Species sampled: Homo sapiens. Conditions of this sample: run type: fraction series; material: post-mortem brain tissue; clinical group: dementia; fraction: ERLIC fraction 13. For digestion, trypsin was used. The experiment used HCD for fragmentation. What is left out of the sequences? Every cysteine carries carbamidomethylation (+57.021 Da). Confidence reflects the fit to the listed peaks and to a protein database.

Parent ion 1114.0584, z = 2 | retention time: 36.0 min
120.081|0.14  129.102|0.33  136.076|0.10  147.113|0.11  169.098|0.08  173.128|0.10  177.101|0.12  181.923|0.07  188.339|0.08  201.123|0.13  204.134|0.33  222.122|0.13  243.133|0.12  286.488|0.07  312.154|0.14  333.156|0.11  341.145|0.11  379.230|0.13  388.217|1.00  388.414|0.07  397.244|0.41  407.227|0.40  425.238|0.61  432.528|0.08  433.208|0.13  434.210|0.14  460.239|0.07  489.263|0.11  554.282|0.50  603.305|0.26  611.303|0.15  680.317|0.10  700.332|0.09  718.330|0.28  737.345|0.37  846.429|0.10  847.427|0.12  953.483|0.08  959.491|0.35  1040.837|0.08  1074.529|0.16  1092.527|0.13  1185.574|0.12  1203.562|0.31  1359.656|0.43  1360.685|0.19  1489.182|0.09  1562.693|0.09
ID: [Gln->pyro-Glu]-QLSLEGSGLGVEDLKDNTPSGK
Assignment confidence: 0.99
Runners-up: none
Molecular formula: C94H155N25O37
Monoisotopic mass: 2226.1016 Da
Mass error: +0.3 ppm
Explained intensity: 71%
Backbone bonds with an ion: 14 of 21
Organism: Homo sapiens
Observed mass: 2226.102 Da
Annotation:
388.217 → y4
425.238 → b4
554.282 → b5
1359.656 → y13
397.244 → a4
407.227 → b4-H2O
737.345 → b8-H2O
129.102 → y1-H2O
204.134 → y2
1203.562 → y11
718.330 → y7
603.305 → y6
1074.529 → y10
611.303 → b6
312.154 → b3
201.123 → internal LS
243.133 → internal LE
1185.574 → y11-H2O
489.263 → y5
147.113 → y1
846.429 → y8
173.128 → internal LS-CO
680.317 → b7-H2O
700.332 → y7-H2O